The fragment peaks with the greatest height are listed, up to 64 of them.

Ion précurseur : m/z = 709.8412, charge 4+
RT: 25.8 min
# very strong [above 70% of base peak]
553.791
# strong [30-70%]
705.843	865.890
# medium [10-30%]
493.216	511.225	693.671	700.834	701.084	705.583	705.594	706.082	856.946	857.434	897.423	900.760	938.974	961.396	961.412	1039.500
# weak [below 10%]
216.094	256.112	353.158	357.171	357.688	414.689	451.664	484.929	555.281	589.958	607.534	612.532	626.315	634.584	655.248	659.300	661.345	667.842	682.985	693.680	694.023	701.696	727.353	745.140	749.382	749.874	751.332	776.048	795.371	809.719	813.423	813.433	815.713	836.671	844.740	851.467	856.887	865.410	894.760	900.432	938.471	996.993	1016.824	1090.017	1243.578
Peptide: HSQGTFTSDYSKYLDSRRAQDFVQ
Reliability: 99%
Monoisotopic mass: 2835.3212 Da; Intensity explained: 52%; Cleavages seen: 13 of 23; Protein: Pro-glucagon (Gcg, P55095); Protein positions: 53-76
Peak assignments:
- y9 2+, 553.791
- y11 2+, 667.842
- y12 2+, 749.382
- y13 2+, 813.423
- y14 2+, 856.946
- y15 2+, 938.471
- y17 2+, 1039.500
- y18 2+, 1090.017
- y19 3+, 776.048
- y20 3+, 809.719
- y23 3+, 900.432
- b3, 353.158
- b5, 511.225
- b5 2+, 256.112
- b9, 961.396
- b15 2+, 865.890
- b23 3+, 897.423
- b5-H2O, 493.216
- b8-H2O 2+, 414.689
- b15-H2O 2+, 856.887
- p-NH3 4+, 705.583
- y23 3+ M+1, 900.760
- y15 2+ M+1, 938.974

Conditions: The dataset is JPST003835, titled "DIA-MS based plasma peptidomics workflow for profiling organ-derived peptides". The origin of the sample is Mus musculus. Conditions of this sample: material: pancreas; extract: endogenous peptide extract. Digestion protocol: none (no protease). Analysis was carried out on timsTOF HT.